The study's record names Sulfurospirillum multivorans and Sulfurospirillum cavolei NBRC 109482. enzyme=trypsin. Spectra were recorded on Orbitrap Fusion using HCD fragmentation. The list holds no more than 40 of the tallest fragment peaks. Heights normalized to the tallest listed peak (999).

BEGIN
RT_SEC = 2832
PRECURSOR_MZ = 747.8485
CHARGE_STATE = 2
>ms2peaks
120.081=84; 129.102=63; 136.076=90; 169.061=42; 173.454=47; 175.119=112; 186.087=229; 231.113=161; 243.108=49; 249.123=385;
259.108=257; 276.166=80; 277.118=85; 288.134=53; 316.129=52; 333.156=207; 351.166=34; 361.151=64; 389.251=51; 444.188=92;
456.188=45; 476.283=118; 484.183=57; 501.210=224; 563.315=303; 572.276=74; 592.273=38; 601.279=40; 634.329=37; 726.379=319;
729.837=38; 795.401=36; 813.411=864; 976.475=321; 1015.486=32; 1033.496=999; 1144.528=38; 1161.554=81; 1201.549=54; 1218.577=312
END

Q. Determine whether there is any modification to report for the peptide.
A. No modifications to list.

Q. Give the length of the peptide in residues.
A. 13 residues in total.

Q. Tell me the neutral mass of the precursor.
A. 1493.682 Da, found by subtracting 1.00728 from the m/z and multiplying the difference by 2.

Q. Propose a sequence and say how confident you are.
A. EFGQGYSYSSLTR (confidence 0.99)

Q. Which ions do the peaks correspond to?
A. [(175.119, "y(1)"), (276.166, "y(2)"), (389.251, "y(3)"), (476.283, "y(4)"), (563.315, "y(5)"), (726.379, "y(6)"), (813.411, "y(7)"), (976.475, "y(8)"), (1033.496, "y(9)"), (1161.554, "y(10)"), (1218.577, "y(11)"), (277.118, "b(2)"), (795.401, "y(7)-H2O"), (1015.486, "y(9)-H2O"), (1144.528, "y(10)-NH3"), (572.276, "y(10)-H2O++"), (1201.549, "y(11)-NH3"), (601.279, "y(11)-NH3++"), (259.108, "b(2)-H2O"), (316.129, "b(3)-H2O"), (444.188, "b(4)-H2O"), (501.210, "b(5)-H2O"), (249.123, "a(2)"), (186.087, "int. GQ"), (243.108, "int. GQG"), (333.156, "int. FGQ"), (120.081, "immonium F"), (136.076, "immonium Y")]